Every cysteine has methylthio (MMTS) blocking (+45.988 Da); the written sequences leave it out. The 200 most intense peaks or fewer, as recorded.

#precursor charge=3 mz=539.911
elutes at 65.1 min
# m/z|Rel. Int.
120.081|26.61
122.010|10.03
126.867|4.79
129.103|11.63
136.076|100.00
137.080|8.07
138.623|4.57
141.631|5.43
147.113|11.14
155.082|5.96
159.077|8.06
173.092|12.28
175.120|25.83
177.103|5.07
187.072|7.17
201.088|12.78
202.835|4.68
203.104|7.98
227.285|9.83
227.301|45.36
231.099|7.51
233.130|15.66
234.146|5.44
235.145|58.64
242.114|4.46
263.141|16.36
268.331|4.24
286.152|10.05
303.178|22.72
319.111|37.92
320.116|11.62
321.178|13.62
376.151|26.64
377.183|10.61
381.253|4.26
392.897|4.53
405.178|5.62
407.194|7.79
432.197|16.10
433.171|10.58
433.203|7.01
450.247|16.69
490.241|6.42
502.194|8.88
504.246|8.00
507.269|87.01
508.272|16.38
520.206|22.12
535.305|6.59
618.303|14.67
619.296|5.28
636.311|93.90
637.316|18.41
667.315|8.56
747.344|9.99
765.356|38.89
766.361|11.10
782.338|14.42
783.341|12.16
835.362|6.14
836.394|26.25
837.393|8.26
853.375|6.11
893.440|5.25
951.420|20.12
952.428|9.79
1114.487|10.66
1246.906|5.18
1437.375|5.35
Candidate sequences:
1) YVSGPYDAEEGFQR (very high)
Mods: none; Monoisotopic mass: 1616.7107 Da; Neutral mass: 1616.711 Da; Order not shown by the fragments: Y1-V2, S3-G4
Interpreted peaks: 120.081 = immonium F; 136.076 = immonium Y; 137.080 = immonium Y isotope; 155.082 = int. GP; 159.077 = int. DA-CO; 173.092 = int. AE-CO; 175.120 = y1; 187.072 = int. DA; 201.088 = int. AE; 235.145 = a2; 242.114 = int. SGP; 263.141 = b2; 286.152 = y2-NH3; 303.178 = y2; 376.151 = int. PYD; 405.178 = int. SGPY; 407.194 = b4; 433.171 = int. GPYD; 450.247 = y3; 490.241 = y4-NH3; 504.246 = b5; 507.269 = y4; 508.272 = y4 isotope; 618.303 = y5-H2O; 636.311 = y5; 637.316 = y5 isotope; 667.315 = b6; 747.344 = y6-H2O; 765.356 = y6; 766.361 = y6 isotope; 782.338 = b7; 783.341 = b7 isotope; 835.362 = b8-H2O; 836.394 = y7; 837.393 = y7 isotope; 853.375 = b8; 951.420 = y8; 952.428 = y8 isotope; 1114.487 = y9

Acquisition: Species of origin: Arabidopsis thaliana. Experimental condition: strain: Col-0; material: seedlings, 7-day-old; extract: streptavidin pull-down of biotinylated proteins, on-bead trypsin digest. Digestion enzyme: trypsin. Tandem mass spectra were obtained on Orbitrap Exploris 480 by means of HCD fragmentation.